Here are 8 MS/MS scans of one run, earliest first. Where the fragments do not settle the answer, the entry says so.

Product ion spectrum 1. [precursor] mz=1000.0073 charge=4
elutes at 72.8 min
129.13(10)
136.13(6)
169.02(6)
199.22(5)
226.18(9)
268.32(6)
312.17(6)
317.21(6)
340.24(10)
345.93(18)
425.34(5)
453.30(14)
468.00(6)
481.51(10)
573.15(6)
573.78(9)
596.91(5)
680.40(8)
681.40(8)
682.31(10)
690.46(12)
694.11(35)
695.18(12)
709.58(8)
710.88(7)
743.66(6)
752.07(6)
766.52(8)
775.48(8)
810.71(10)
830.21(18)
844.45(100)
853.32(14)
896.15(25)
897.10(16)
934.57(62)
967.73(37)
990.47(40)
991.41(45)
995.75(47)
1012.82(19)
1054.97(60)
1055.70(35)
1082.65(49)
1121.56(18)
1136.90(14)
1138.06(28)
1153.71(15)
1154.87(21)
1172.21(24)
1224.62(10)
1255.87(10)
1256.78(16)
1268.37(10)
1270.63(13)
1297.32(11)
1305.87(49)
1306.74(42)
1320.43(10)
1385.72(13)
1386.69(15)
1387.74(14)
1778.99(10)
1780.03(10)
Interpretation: TPKPMMDRWENQGSPQTSLSAPAVPQNLPFPPALHR at M+1
Confidence: 0.65
Lower-ranked matches: TPKPMMDRWEN[+0.9840]QGSPQTSLSAPAVPQNLPFPPALHR - 0.15
Peak assignments under the best match:
129.13(10) [?]
136.13(6) [?]
169.02(6) [?]
199.22(5) [b2]
226.18(9) [?]
268.32(6) [?]
312.17(6) [y2]
317.21(6) [?]
340.24(10) [?]
345.93(18) [y6²⁺]
425.34(5) [y3]
453.30(14) [?]
468.00(6) [y8²⁺]
481.51(10) [?]
573.15(6) [?]
573.78(9) [?]
596.91(5) [?]
680.40(8) [?]
681.40(8) [?]
682.31(10) [?]
690.46(12) [y6]
694.11(35) [b11²⁺ or y12²⁺]
695.18(12) [?]
709.58(8) [?]
710.88(7) [?]
743.66(6) [y13²⁺]
752.07(6) [?]
766.52(8) [?]
775.48(8) [?]
810.71(10) [?]
830.21(18) [b14²⁺]
844.45(100) [?]
853.32(14) [?]
896.15(25) [?]
897.10(16) [?]
934.57(62) [y8]
967.73(37) [?]
990.47(40) [?]
991.41(45) [?]
995.75(47) [?]
1012.82(19) [?]
1054.97(60) [?]
1055.70(35) [?]
1082.65(49) [?]
1121.56(18) [y21²⁺]
1136.90(14) [b20²⁺]
1138.06(28) [?]
1153.71(15) [?]
1154.87(21) [?]
1172.21(24) [b21²⁺]
1224.62(10) [?]
1255.87(10) [?]
1256.78(16) [?]
1268.37(10) [?]
1270.63(13) [?]
1297.32(11) [?]
1305.87(49) [y25²⁺ or b24²⁺]
1306.74(42) [?]
1320.43(10) [?]
1385.72(13) [?]
1386.69(15) [b11 or y12]
1387.74(14) [?]
1778.99(10) [?]
1780.03(10) [?]

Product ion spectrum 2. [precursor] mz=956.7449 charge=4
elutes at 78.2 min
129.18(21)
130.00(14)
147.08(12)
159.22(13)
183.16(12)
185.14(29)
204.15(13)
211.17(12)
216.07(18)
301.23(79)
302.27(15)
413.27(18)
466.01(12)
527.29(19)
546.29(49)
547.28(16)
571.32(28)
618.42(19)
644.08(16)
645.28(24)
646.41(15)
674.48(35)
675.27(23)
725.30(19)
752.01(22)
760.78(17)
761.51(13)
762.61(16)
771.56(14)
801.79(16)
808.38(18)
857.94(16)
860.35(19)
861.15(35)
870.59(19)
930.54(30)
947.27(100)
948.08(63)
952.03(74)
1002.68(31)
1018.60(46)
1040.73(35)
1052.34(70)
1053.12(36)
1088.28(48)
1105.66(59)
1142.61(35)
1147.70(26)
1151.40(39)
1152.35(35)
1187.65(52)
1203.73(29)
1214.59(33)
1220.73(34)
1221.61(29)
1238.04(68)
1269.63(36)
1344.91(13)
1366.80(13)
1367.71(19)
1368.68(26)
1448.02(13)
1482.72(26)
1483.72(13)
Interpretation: LDREEKAEYTLTAQAVDFETNKPLEPPSEFIIK at M+2
Confidence: 0.75
Lower-ranked matches: LDREEKAEYTLTAQAVDFETN[+0.9840]KPLEPPSEFIIK at M+1 - 0.10
Peak assignments under the best match:
129.18(21) [y1-H2O]
130.00(14) [?]
147.08(12) [y1]
159.22(13) [?]
183.16(12) [?]
185.14(29) [?]
204.15(13) [?]
211.17(12) [b2-H2O]
216.07(18) [?]
301.23(79) [?]
302.27(15) [?]
413.27(18) [?]
466.01(12) [y8²⁺]
527.29(19) [?]
546.29(49) [?]
547.28(16) [?]
571.32(28) [?]
618.42(19) [b10²⁺]
644.08(16) [?]
645.28(24) [?]
646.41(15) [?]
674.48(35) [?]
675.27(23) [?]
725.30(19) [?]
752.01(22) [?]
760.78(17) [b13²⁺]
761.51(13) [?]
762.61(16) [?]
771.56(14) [b6]
801.79(16) [?]
808.38(18) [?]
857.94(16) [?]
860.35(19) [b15²⁺]
861.15(35) [?]
870.59(19) [?]
930.54(30) [y8]
947.27(100) [?]
948.08(63) [?]
952.03(74) [precursor-H2O⁴⁺]
1002.68(31) [y17²⁺]
1018.60(46) [?]
1040.73(35) [b18²⁺]
1052.34(70) [y18²⁺]
1053.12(36) [?]
1088.28(48) [?]
1105.66(59) [b19²⁺]
1142.61(35) [?]
1147.70(26) [?]
1151.40(39) [y20²⁺]
1152.35(35) [?]
1187.65(52) [?]
1203.73(29) [?]
1214.59(33) [?]
1220.73(34) [?]
1221.61(29) [?]
1238.04(68) [y22²⁺]
1269.63(36) [y11]
1344.91(13) [y24²⁺]
1366.80(13) [?]
1367.71(19) [?]
1368.68(26) [?]
1448.02(13) [?]
1482.72(26) [?]
1483.72(13) [?]

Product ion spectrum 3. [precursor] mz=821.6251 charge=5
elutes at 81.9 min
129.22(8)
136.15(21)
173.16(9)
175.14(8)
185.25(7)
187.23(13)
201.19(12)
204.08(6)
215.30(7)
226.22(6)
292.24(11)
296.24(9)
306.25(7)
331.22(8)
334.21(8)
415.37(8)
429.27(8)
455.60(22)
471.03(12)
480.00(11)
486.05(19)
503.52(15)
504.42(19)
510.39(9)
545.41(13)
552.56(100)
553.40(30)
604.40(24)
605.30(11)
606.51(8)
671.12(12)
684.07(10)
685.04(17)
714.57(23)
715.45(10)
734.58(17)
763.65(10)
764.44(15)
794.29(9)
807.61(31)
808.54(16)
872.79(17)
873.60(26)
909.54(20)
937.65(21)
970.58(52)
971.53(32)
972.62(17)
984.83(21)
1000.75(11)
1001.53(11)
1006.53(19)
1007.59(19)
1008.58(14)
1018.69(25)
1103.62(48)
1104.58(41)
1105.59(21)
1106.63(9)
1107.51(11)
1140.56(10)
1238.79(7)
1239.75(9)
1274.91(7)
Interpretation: VTITLTDVNDNPPKFPQSVYQMSVSEAAVPGEEVGRVK at M+2
Confidence: 0.85
Formula: C180H289N47O60S | Calculated monoisotopic mass: 4101.0729 Da | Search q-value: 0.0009 | Protein: Cadherin-11 (Cdh11, P55288) | Position in protein: 254-291
Peak assignments:
129.22(8) [y1-H2O]
136.15(21) [immonium Y]
173.16(9) [a2]
175.14(8) [?]
185.25(7) [?]
187.23(13) [?]
201.19(12) [b2]
204.08(6) [?]
215.30(7) [?]
226.22(6) [?]
292.24(11) [?]
296.24(9) [b3-H2O]
306.25(7) [?]
331.22(8) [?]
334.21(8) [?]
415.37(8) [b4]
429.27(8) [?]
455.60(22) [?]
471.03(12) [?]
480.00(11) [?]
486.05(19) [y9²⁺]
503.52(15) [?]
504.42(19) [?]
510.39(9) [b5-H2O]
545.41(13) [?]
552.56(100) [?]
553.40(30) [?]
604.40(24) [?]
605.30(11) [?]
606.51(8) [?]
671.12(12) [y13²⁺]
684.07(10) [?]
685.04(17) [?]
714.57(23) [y14²⁺]
715.45(10) [?]
734.58(17) [?]
763.65(10) [?]
764.44(15) [?]
794.29(9) [?]
807.61(31) [y16²⁺]
808.54(16) [?]
872.79(17) [?]
873.60(26) [y8]
909.54(20) [?]
937.65(21) [?]
970.58(52) [y9]
971.53(32) [y9 M+1]
972.62(17) [?]
984.83(21) [b18²⁺]
1000.75(11) [?]
1001.53(11) [?]
1006.53(19) [?]
1007.59(19) [?]
1008.58(14) [?]
1018.69(25) [y19²⁺]
1103.62(48) [?]
1104.58(41) [?]
1105.59(21) [?]
1106.63(9) [?]
1107.51(11) [?]
1140.56(10) [y11]
1238.79(7) [?]
1239.75(9) [?]
1274.91(7) [?]

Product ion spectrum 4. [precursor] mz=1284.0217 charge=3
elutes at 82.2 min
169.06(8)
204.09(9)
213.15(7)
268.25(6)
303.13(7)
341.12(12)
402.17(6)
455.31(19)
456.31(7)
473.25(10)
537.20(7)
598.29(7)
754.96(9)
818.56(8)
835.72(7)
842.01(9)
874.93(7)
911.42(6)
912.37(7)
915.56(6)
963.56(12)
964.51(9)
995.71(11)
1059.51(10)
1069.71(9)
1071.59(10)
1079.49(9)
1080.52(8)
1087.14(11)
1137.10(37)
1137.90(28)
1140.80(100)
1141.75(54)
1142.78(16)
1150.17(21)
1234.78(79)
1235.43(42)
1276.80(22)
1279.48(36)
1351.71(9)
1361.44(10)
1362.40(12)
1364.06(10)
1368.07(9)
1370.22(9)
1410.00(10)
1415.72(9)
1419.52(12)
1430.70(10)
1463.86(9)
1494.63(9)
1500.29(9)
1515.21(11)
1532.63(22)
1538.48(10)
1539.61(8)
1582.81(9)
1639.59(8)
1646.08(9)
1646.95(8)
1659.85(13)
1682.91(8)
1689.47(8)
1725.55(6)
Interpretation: STNVAVDSGGFDELGGLLKPTVASQNQSLPVAKLPPNK at M+1
Confidence: 0.65
Peak assignments:
169.06(8) [?]
204.09(9) [?]
213.15(7) [?]
268.25(6) [?]
303.13(7) [b3]
341.12(12) [y3-NH3]
402.17(6) [b4]
455.31(19) [y4]
456.31(7) [y4 M+1]
473.25(10) [b5]
537.20(7) [?]
598.29(7) [?]
754.96(9) [?]
818.56(8) [?]
835.72(7) [?]
842.01(9) [?]
874.93(7) [?]
911.42(6) [?]
912.37(7) [?]
915.56(6) [?]
963.56(12) [y9]
964.51(9) [y9 M+1]
995.71(11) [?]
1059.51(10) [y20²⁺ or y10-NH3]
1069.71(9) [?]
1071.59(10) [?]
1079.49(9) [b22²⁺]
1080.52(8) [?]
1087.14(11) [?]
1137.10(37) [?]
1137.90(28) [?]
1140.80(100) [?]
1141.75(54) [?]
1142.78(16) [?]
1150.17(21) [?]
1234.78(79) [?]
1235.43(42) [b37³⁺]
1276.80(22) [y25-H2O²⁺]
1279.48(36) [b13]
1351.71(9) [?]
1361.44(10) [?]
1362.40(12) [?]
1364.06(10) [?]
1368.07(9) [?]
1370.22(9) [?]
1410.00(10) [?]
1415.72(9) [?]
1419.52(12) [?]
1430.70(10) [?]
1463.86(9) [?]
1494.63(9) [?]
1500.29(9) [?]
1515.21(11) [?]
1532.63(22) [?]
1538.48(10) [y30²⁺]
1539.61(8) [?]
1582.81(9) [?]
1639.59(8) [y32²⁺]
1646.08(9) [?]
1646.95(8) [?]
1659.85(13) [?]
1682.91(8) [?]
1689.47(8) [?]
1725.55(6) [?]

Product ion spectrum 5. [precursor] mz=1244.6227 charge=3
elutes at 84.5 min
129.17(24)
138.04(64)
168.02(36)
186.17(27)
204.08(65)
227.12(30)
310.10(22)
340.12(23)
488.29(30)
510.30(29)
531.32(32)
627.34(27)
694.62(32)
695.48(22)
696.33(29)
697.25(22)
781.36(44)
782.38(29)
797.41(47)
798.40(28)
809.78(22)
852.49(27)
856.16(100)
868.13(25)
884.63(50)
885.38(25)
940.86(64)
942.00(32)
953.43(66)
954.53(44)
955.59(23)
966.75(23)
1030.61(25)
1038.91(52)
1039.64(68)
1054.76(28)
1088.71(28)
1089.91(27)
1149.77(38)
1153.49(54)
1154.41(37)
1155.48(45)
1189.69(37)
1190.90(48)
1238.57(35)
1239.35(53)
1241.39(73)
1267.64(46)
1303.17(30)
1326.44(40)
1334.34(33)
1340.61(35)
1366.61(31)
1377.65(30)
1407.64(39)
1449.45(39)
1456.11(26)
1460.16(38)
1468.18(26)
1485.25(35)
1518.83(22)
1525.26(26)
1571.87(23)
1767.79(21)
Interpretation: AVPEIWTPAGQQSSTTPVLGPSSTANSITASYQQQK at M+1
Confidence: 0.55
Lower-ranked matches: AVPEIWTPAGQ[+0.9840]QSSTTPVLGPSSTANSITASYQQQK - 0.15; AVPEIWTPAGQQ[+0.9840]SSTTPVLGPSSTANSITASYQQQK - 0.15
Protein: Elongator complex protein 1 (Elp1, Q7TT37) | Position in protein: 1270-1305
Peak assignments under the best match:
129.17(24) [y1-H2O or y2-H2O²⁺]
138.04(64) [y2²⁺]
168.02(36) [?]
186.17(27) [?]
204.08(65) [?]
227.12(30) [?]
310.10(22) [?]
340.12(23) [?]
488.29(30) [?]
510.30(29) [b5]
531.32(32) [y4]
627.34(27) [?]
694.62(32) [?]
695.48(22) [?]
696.33(29) [b6]
697.25(22) [?]
781.36(44) [y6]
782.38(29) [?]
797.41(47) [b7]
798.40(28) [b7 M+1]
809.78(22) [?]
852.49(27) [y7]
856.16(100) [y16²⁺]
868.13(25) [?]
884.63(50) [y17²⁺]
885.38(25) [?]
940.86(64) [y18²⁺]
942.00(32) [?]
953.43(66) [y8]
954.53(44) [y8 M+1]
955.59(23) [?]
966.75(23) [?]
1030.61(25) [?]
1038.91(52) [y20²⁺]
1039.64(68) [?]
1054.76(28) [?]
1088.71(28) [?]
1089.91(27) [?]
1149.77(38) [?]
1153.49(54) [y10]
1154.41(37) [y10 M+1]
1155.48(45) [?]
1189.69(37) [?]
1190.90(48) [?]
1238.57(35) [precursor-H2O³⁺]
1239.35(53) [?]
1241.39(73) [?]
1267.64(46) [y11]
1303.17(30) [?]
1326.44(40) [?]
1334.34(33) [?]
1340.61(35) [?]
1366.61(31) [?]
1377.65(30) [?]
1407.64(39) [?]
1449.45(39) [?]
1456.11(26) [?]
1460.16(38) [?]
1468.18(26) [y29²⁺]
1485.25(35) [?]
1518.83(22) [?]
1525.26(26) [?]
1571.87(23) [?]
1767.79(21) [y17]

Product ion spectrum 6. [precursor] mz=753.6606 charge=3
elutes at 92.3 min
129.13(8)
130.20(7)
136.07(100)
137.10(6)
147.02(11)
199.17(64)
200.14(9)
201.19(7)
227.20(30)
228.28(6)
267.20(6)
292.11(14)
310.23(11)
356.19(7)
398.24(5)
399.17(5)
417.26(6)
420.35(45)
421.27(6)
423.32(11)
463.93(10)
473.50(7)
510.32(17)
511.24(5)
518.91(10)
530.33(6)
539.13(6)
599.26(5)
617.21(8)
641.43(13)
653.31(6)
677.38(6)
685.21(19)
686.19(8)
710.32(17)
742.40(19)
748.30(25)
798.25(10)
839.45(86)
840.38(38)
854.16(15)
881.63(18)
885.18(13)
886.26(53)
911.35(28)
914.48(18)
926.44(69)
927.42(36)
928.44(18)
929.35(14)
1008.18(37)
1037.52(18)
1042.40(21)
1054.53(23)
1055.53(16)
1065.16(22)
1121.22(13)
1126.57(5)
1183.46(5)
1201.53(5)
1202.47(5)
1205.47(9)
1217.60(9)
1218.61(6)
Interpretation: LLCD[-18.0106]AYM[+15.9949]CMYQSPTMSLYK
Confidence: 0.75
Lower-ranked matches: LLCD[-18.0106]AYMCM[+15.9949]YQSPTMSLYK - 0.10
Protein: Ubiquitin carboxyl-terminal hydrolase CYLD (Cyld, Q80TQ2) | Position in protein: 934-952
Peak assignments under the best match:
129.13(8) [y1-H2O]
130.20(7) [?]
136.07(100) [immonium Y]
137.10(6) [?]
147.02(11) [y1]
199.17(64) [a2]
200.14(9) [?]
201.19(7) [?]
227.20(30) [b2]
228.28(6) [?]
267.20(6) [?]
292.11(14) [y2-H2O]
310.23(11) [y2]
356.19(7) [?]
398.24(5) [?]
399.17(5) [?]
417.26(6) [?]
420.35(45) [y7²⁺]
421.27(6) [?]
423.32(11) [y3]
463.93(10) [y8²⁺]
473.50(7) [?]
510.32(17) [y4]
511.24(5) [y4 M+1]
518.91(10) [y9-H2O²⁺]
530.33(6) [?]
539.13(6) [?]
599.26(5) [?]
617.21(8) [?]
641.43(13) [y5]
653.31(6) [?]
677.38(6) [?]
685.21(19) [?]
686.19(8) [?]
710.32(17) [?]
742.40(19) [y6]
748.30(25) [?]
798.25(10) [?]
839.45(86) [y7]
840.38(38) [y7 M+1]
854.16(15) [?]
881.63(18) [y14²⁺]
885.18(13) [?]
886.26(53) [?]
911.35(28) [b8]
914.48(18) [?]
926.44(69) [y8]
927.42(36) [y8 M+1]
928.44(18) [?]
929.35(14) [?]
1008.18(37) [?]
1037.52(18) [y9-NH3]
1042.40(21) [b9]
1054.53(23) [y9]
1055.53(16) [y9 M+1]
1065.16(22) [?]
1121.22(13) [?]
1126.57(5) [?]
1183.46(5) [?]
1201.53(5) [?]
1202.47(5) [?]
1205.47(9) [b10]
1217.60(9) [y10]
1218.61(6) [y10 M+1]

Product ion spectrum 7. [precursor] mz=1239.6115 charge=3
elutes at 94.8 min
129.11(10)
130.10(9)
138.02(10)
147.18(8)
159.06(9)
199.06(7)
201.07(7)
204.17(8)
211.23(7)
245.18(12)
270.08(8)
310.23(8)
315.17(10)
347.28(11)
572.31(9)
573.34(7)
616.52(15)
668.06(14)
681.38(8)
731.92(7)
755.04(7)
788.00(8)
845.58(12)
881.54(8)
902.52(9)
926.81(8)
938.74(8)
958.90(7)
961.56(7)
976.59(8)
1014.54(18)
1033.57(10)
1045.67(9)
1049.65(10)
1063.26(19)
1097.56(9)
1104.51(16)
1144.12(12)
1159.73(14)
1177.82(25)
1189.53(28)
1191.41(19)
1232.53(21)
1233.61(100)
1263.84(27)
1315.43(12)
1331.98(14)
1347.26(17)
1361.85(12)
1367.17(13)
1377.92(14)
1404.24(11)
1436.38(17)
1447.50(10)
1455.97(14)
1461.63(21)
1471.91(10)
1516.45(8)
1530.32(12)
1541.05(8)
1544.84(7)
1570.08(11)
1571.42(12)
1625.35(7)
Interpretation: NAEVDYRIIDGDGTDMFDIITEKDTQEGIITVK at M+2
Confidence: 0.90
Formula: C160H256N40O59S | Calculated monoisotopic mass: 3713.7982 Da | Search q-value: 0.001 | Protein: Cadherin-10 (Cdh10, P70408) | Position in protein: 301-333
Peak assignments:
129.11(10) [y1-H2O]
130.10(9) [?]
138.02(10) [?]
147.18(8) [y1]
159.06(9) [?]
199.06(7) [?]
201.07(7) [?]
204.17(8) [?]
211.23(7) [?]
245.18(12) [?]
270.08(8) [?]
310.23(8) [?]
315.17(10) [b3]
347.28(11) [y3]
572.31(9) [?]
573.34(7) [?]
616.52(15) [y11²⁺]
668.06(14) [?]
681.38(8) [?]
731.92(7) [?]
755.04(7) [?]
788.00(8) [y14²⁺]
845.58(12) [?]
881.54(8) [?]
902.52(9) [?]
926.81(8) [?]
938.74(8) [?]
958.90(7) [?]
961.56(7) [b8]
976.59(8) [?]
1014.54(18) [b18²⁺]
1033.57(10) [?]
1045.67(9) [?]
1049.65(10) [?]
1063.26(19) [?]
1097.56(9) [?]
1104.51(16) [?]
1144.12(12) [?]
1159.73(14) [?]
1177.82(25) [y21²⁺ or b21²⁺]
1189.53(28) [b10]
1191.41(19) [?]
1232.53(21) [?]
1233.61(100) [?]
1263.84(27) [y23²⁺]
1315.43(12) [?]
1331.98(14) [?]
1347.26(17) [?]
1361.85(12) [?]
1367.17(13) [?]
1377.92(14) [y25²⁺]
1404.24(11) [?]
1436.38(17) [?]
1447.50(10) [?]
1455.97(14) [?]
1461.63(21) [y13]
1471.91(10) [?]
1516.45(8) [?]
1530.32(12) [?]
1541.05(8) [?]
1544.84(7) [?]
1570.08(11) [?]
1571.42(12) [?]
1625.35(7) [?]

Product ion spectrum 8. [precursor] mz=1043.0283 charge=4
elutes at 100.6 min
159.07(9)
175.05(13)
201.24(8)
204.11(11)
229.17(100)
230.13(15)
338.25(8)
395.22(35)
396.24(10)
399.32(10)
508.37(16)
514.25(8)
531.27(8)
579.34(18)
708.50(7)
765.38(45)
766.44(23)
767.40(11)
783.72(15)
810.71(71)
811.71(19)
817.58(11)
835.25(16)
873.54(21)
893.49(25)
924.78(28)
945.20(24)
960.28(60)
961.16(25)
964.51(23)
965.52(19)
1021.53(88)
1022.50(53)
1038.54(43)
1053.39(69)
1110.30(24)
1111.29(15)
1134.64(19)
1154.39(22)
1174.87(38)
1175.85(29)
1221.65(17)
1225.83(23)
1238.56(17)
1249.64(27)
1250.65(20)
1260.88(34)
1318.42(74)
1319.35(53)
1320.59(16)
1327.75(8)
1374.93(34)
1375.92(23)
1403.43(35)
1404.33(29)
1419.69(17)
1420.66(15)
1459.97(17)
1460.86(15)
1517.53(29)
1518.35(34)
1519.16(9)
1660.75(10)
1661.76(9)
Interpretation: RLSVELTSSLFRTEPMAWNETADLGLDIGAQGEALGYR at M+2
Confidence: 0.95
Formula: C182H288N50O60S | Calculated monoisotopic mass: 4166.0743 Da | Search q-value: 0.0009 | Protein: Catenin beta-1 (Ctnnb1, Q02248) | Position in protein: 673-710
Peak assignments:
159.07(9) [immonium W]
175.05(13) [y1]
201.24(8) [?]
204.11(11) [?]
229.17(100) [?]
230.13(15) [?]
338.25(8) [y2]
395.22(35) [y3]
396.24(10) [y3 M+1]
399.32(10) [?]
508.37(16) [y4]
514.25(8) [?]
531.27(8) [?]
579.34(18) [y5]
708.50(7) [y6]
765.38(45) [y7]
766.44(23) [y7 M+1]
767.40(11) [?]
783.72(15) [b20³⁺]
810.71(71) [b14²⁺]
811.71(19) [?]
817.58(11) [?]
835.25(16) [?]
873.54(21) [?]
893.49(25) [y8]
924.78(28) [b16²⁺]
945.20(24) [?]
960.28(60) [b17²⁺]
961.16(25) [?]
964.51(23) [y9]
965.52(19) [?]
1021.53(88) [y10]
1022.50(53) [y10 M+1]
1038.54(43) [?]
1053.39(69) [b18²⁺]
1110.30(24) [b19²⁺]
1111.29(15) [?]
1134.64(19) [y11]
1154.39(22) [?]
1174.87(38) [b20²⁺]
1175.85(29) [?]
1221.65(17) [?]
1225.83(23) [?]
1238.56(17) [?]
1249.64(27) [y12]
1250.65(20) [y12 M+1]
1260.88(34) [b22²⁺]
1318.42(74) [b23²⁺]
1319.35(53) [?]
1320.59(16) [?]
1327.75(8) [?]
1374.93(34) [b24²⁺]
1375.92(23) [?]
1403.43(35) [b25²⁺]
1404.33(29) [?]
1419.69(17) [y14]
1420.66(15) [y14 M+1]
1459.97(17) [b26²⁺]
1460.86(15) [?]
1517.53(29) [b27²⁺]
1518.35(34) [?]
1519.16(9) [?]
1660.75(10) [?]
1661.76(9) [?]

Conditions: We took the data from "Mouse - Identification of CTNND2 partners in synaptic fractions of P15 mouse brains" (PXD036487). The sample was sourced from Mus musculus. The study seeks binding partners of the synaptic protein CTNND2 (delta-catenin) in developing synapses. Synaptic membrane fractions from postnatal day 15 mouse brains were immunoprecipitated with an anti-CTNND2 antibody or control rabbit IgG, and the bound proteins were identified by LC-MS/MS. Sample conditions: strain: Swiss; material: brain synaptic membrane fraction; time: postnatal day 15. Proteolytic enzyme: trypsin. Note that the data were acquired on Orbitrap Fusion with HCD fragmentation. Low-resolution MS/MS; allow 0.5 m/z on fragment masses.